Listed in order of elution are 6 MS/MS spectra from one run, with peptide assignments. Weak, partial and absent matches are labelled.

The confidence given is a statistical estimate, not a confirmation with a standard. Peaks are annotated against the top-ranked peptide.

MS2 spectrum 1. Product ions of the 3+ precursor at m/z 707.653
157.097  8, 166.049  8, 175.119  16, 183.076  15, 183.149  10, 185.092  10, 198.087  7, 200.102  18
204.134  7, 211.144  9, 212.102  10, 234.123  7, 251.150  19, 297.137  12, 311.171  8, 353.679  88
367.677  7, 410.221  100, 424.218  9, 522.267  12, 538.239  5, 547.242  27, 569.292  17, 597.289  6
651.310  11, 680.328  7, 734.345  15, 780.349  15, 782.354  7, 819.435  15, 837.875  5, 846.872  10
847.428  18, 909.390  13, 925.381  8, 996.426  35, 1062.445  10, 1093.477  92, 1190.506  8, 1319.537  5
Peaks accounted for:
b2 200.10
y1 175.12
b2-17 183.08
y12(2+) 846.87
y7 1062.45
y6 925.38
y8 1190.51
y9 1319.54
y12-18(2+) 837.88
Candidates, best first:
1. AQQTPLYEQHTLC(+305.07)GAR: 35%
Observed mass: 2119.937 Da

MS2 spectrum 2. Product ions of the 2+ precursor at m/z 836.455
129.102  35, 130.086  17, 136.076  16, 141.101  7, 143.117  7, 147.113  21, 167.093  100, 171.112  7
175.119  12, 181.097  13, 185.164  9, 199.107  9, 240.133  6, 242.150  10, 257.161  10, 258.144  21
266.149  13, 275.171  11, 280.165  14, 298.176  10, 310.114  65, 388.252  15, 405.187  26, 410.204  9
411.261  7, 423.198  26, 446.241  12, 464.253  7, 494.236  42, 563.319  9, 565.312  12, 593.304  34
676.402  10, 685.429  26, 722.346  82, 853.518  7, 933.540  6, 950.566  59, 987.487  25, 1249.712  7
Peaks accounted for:
a1 167.09
b6 722.35
b2 310.11
y9 950.57
b4 494.24
y1-18 129.10
b5 593.30
b3-18 405.19
y6 685.43
b3 423.20
b9 987.49
y2-17 258.14
y1 147.11
y1-17 130.09
y3 388.25
internal-PTV-18 280.17
internal-PPA 266.15
internal-PT-18 181.10
a5 565.31
y2 275.17
internal-LQ 242.15
internal-PTV 298.18
y2-18 257.16
b7(2+) 410.20
internal-PPAPTV 563.32
internal-PT 199.11
internal-AV-28 143.12
internal-PTVL 411.26
internal-PPAPT 464.25
y8 853.52
y12 1249.71
internal-AV 171.11
y9-17 933.54
Candidates, best first:
1. (+57.02)-HDLAVEPPAPTVLQK: 40%
2. H(+57.02)DLAVEPPAPTVLQK: 25%
3. HD(+57.02)LAVEPPAPTVLQK: 5%
Observed mass: 1670.895 Da

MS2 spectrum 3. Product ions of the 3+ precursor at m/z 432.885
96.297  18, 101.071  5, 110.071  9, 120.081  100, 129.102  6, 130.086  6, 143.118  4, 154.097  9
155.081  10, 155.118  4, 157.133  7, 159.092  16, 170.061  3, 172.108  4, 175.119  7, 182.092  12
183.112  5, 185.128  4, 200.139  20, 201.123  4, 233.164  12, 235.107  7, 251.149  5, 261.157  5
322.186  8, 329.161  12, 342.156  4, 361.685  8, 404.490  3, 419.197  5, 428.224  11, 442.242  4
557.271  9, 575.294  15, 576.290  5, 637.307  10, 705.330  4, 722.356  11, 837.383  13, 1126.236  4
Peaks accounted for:
Imm-F 120.08
y4 575.29
y6 837.38
b2-18 182.09
b3-18 329.16
internal-FL-28 233.16
b6 722.36
y3 428.22
Imm-H 110.07
b5-18 557.27
y5(2+) 361.69
y1-17 130.09
y1-18 129.10
y6(2+) 419.20
a1 101.07
internal-FL 261.16
internal-FH(+57.02) 342.16
b6-17 705.33
a2 172.11
b4-18 442.24
Candidates, best first:
1. QAFLDFFH(+57.02)SK: 40%
Observed mass: 1295.633 Da

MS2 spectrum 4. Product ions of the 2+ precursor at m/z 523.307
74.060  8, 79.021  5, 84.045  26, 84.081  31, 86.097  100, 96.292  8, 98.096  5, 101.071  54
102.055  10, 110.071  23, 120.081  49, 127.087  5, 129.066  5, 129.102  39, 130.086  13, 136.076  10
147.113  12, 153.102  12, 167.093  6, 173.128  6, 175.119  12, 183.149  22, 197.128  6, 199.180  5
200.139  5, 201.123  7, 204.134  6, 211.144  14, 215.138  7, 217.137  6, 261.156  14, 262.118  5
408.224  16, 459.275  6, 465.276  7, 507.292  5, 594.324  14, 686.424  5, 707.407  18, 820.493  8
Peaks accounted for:
Imm-L/I 86.10
a1 101.07
Imm-F 120.08
y1-18 129.10
Imm-K-17 84.08
internal-PL-28 183.15
y7 707.41
y4 408.22
y6 594.32
y3 261.16
internal-PL 211.14
y1-17 130.09
y1 147.11
y8 820.49
internal-LS 201.12
y9(2+) 459.28
internal-LS-28 173.13
y2 204.13
internal-FGG 262.12
y5 507.29
b1 129.07
Candidates, best first:
1. (+57.02)-APLLSVFGGK: 90%
Chemical formula: C49H80N12O13 | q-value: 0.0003 | Observed mass: 1044.599 Da

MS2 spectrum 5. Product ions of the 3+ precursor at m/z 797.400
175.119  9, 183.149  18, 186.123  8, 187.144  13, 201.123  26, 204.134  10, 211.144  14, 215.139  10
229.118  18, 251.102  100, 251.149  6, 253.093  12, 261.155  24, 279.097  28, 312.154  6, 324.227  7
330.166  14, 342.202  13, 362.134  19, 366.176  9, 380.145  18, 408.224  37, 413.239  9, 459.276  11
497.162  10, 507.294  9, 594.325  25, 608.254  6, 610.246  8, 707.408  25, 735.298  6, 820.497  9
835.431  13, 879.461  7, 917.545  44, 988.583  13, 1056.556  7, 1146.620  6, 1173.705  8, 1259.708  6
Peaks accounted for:
a2 251.10
y9 917.55
y4 408.22
b2 279.10
internal-LS 201.12
y6 594.33
y7 707.41
y3 261.16
b3-18 362.13
internal-LD 229.12
b3 380.15
internal-PL-28 183.15
internal-TLD 330.17
internal-PL 211.14
y10 988.58
internal-LDI 342.20
internal-TL-28 187.14
y16(2+) 835.43
internal-HD 253.09
y9(2+) 459.28
internal-HDEN(+0.98) 497.16
y2 204.13
internal-TL 215.14
y8 820.50
internal-DIH 366.18
y5 507.29
y12 1173.71
y2-18 186.12
internal-PLL 324.23
y20(2+) 1056.56
b5 608.25
internal-IH 251.15
internal-TLD-18 312.15
Candidates, best first:
1. DYTLDIHDEN(+0.98)GKAPLLSVFGGK: 90%
Chemical formula: C107H164N26O36 | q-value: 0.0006 | Observed mass: 2389.178 Da

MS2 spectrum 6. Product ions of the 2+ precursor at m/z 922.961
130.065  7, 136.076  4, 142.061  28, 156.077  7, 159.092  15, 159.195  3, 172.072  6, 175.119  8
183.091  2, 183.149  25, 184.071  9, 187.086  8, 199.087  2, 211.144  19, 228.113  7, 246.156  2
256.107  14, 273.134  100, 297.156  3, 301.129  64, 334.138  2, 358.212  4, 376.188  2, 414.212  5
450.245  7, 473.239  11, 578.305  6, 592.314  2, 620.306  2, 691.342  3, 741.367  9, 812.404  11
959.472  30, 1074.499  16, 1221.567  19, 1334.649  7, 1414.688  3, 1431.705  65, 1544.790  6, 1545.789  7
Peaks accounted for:
a2 273.13
y12 1431.71
b2 301.13
y8 959.47
internal-LP-28 183.15
internal-LP 211.14
y10 1221.57
y9 1074.50
Imm-W 159.09
internal-PLFD 473.24
y7 812.40
y6 741.37
y1 175.12
y4 450.25
y13 M+1 1545.79
y11 1334.65
y13 1544.79
y5 578.31
b3 414.21
internal-PLF 358.21
Imm-Y 136.08
internal-PLFDFA 691.34
y12-17 1414.69
internal-PLFDF 620.31
y2 246.16
internal-DFA 334.14
internal-LFD 376.19
Candidates, best first:
1. (+57.02)-GWLPLFDFAYQGFAR: 70%
Observed mass: 1843.907 Da

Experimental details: The biological material was derived from Escherichia coli. Enzyme: trypsin. These are HCD spectra acquired on Q Exactive.